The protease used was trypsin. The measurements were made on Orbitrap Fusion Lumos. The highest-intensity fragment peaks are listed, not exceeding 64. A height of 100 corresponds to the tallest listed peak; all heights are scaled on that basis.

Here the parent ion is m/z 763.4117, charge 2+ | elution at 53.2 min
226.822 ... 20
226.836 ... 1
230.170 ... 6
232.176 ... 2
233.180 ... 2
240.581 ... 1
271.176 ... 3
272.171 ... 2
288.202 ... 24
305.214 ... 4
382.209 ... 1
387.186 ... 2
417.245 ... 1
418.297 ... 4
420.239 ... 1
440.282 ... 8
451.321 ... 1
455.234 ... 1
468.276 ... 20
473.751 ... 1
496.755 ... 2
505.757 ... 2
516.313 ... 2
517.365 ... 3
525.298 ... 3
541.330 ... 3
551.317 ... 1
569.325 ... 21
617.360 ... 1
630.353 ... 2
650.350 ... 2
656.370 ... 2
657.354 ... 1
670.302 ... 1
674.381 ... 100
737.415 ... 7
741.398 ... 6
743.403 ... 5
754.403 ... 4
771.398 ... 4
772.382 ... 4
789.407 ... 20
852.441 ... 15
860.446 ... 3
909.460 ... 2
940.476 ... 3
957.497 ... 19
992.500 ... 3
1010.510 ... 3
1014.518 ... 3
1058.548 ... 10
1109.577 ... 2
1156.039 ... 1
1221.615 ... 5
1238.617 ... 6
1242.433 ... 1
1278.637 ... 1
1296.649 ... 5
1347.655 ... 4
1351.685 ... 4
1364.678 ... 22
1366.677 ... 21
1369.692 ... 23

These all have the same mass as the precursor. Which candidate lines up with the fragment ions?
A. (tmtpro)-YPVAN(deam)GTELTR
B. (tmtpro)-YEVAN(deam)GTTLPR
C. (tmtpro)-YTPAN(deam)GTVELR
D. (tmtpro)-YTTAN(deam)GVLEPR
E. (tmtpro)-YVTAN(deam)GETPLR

Chosen: C ((tmtpro)-YTPAN(deam)GTVELR). Matches (b and y ions) = 3 for A, 4 for B, 17 for C, 7 for D and 5 for E.

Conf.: high
Peak labels: 271.176 = y2-17, 288.202 = y2, 305.214 = tag ion, 387.186 = internal GTVE, 417.245 = y3, 440.282 = a1, 468.276 = b1, 516.313 = y4, 541.330 = a2, 551.317 = b2-18, 569.325 = b2, 617.360 = y5, 656.370 = y6-18, 657.354 = y6-17, 674.381 = y6, 737.415 = b4, 754.403 = prec-18^2, 771.398 = y7-18, 772.382 = y7-17, 789.407 = y7, 852.441 = b5, 860.446 = y8, 909.460 = b6, 940.476 = y9-17, 957.497 = y9, 992.500 = b7-18, 1010.510 = b7, 1058.548 = y10, 1109.577 = b8, 1238.617 = b9